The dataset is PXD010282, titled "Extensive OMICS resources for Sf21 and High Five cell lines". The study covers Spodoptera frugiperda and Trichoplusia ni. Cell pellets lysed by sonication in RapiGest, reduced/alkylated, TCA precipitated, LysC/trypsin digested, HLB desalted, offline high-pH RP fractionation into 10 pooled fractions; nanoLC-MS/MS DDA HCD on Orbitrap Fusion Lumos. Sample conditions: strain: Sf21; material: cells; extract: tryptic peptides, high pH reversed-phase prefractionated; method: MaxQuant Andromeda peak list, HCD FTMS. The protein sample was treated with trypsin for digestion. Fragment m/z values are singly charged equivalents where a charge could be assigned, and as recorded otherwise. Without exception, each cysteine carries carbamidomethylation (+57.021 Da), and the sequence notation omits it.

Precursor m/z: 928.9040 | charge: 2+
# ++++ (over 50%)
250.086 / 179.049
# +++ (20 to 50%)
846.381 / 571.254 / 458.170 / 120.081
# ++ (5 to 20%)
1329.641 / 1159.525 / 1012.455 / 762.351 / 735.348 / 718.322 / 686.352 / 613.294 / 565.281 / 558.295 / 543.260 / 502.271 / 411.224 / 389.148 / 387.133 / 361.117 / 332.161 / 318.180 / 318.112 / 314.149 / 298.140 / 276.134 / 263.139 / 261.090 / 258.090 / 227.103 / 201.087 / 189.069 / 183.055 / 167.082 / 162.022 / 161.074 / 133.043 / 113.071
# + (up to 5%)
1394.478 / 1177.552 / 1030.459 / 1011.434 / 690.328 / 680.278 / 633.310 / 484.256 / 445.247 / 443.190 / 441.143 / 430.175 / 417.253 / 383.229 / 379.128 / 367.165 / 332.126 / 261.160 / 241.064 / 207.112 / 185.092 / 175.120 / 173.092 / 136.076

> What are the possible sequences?
1. CPEALFQPSFLGMEAC - 99%

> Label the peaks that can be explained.
m/z 120.081: imm. F
m/z 133.043: a(1)
m/z 161.074: GM-CO internal
m/z 167.082: PS-H2O internal
m/z 173.092: EA-CO internal
m/z 179.049: y(1)
m/z 185.092: PS internal
m/z 189.069: GM internal
m/z 201.087: EA internal
m/z 227.103: PE internal
m/z 250.086: y(2)
m/z 258.090: b(2)
m/z 261.090: ME internal
m/z 261.160: LF internal
m/z 276.134: FQ internal
m/z 298.140: PEA internal
m/z 314.149: PSF-H2O internal
m/z 318.112: GME internal
m/z 318.180: FLG internal
m/z 332.126: MEA internal
m/z 332.161: PSF internal
m/z 361.117: y(3)-H2O
m/z 379.128: y(3)
m/z 387.133: b(3)
m/z 389.148: GMEA internal
m/z 411.224: PEAL internal
m/z 430.175: a(4)
m/z 445.247: PSFL internal
m/z 458.170: b(4)
m/z 543.260: a(5)
m/z 558.295: PEALF internal
m/z 571.254: b(5)
m/z 633.310: PSFLGM internal
m/z 680.278: y(6)
m/z 686.352: PEALFQ internal
m/z 690.328: a(6)
m/z 718.322: b(6)
m/z 846.381: b(7)
m/z 1011.434: y(9)
m/z 1012.455: b(9)-H2O
m/z 1030.459: b(9)
m/z 1159.525: b(10)-H2O
m/z 1329.641: b(12)-H2O

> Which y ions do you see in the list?
y1, y2, y3, y6 and y9.

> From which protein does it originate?
Actin-5C (LOC118264039, A0A9R0EGB1, Spodoptera frugiperda), residues 258 to 273; number of other genes with the same peptide: 1.

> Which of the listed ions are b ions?
b2, b3, b4, b5, b6, b7 and b9.

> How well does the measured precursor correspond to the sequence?
Theoretical m/z 928.9044; mass error -0.5 ppm.